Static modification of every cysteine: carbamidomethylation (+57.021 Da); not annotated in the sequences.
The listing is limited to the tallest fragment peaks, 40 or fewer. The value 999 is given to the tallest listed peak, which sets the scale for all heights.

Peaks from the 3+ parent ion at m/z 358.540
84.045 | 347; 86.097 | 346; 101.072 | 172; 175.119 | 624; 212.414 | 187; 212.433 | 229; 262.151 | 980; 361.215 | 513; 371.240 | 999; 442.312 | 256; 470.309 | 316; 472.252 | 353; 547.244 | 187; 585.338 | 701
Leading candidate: RLTVDQVSR
Chance of being right: 99%
Modifications: none | Chemical formula: C44H80N16O15 | Theoretical neutral mass: 1072.5989 Da | Bond coverage: 6 of 8 | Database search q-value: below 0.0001 | Measured neutral mass: 1072.598 Da
Marked peaks:
b3 371.240
y2 262.151
b5 585.338
y1 175.119
y3 361.215
y4-NH3 472.252
imm. Q-NH3 84.045
imm. L/I 86.097
b4 470.309
a4 442.312
imm. Q 101.072

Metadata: The sample material stems from Microbacterium sp. Protein cleavage by trypsin. Data acquired on Q Exactive HF.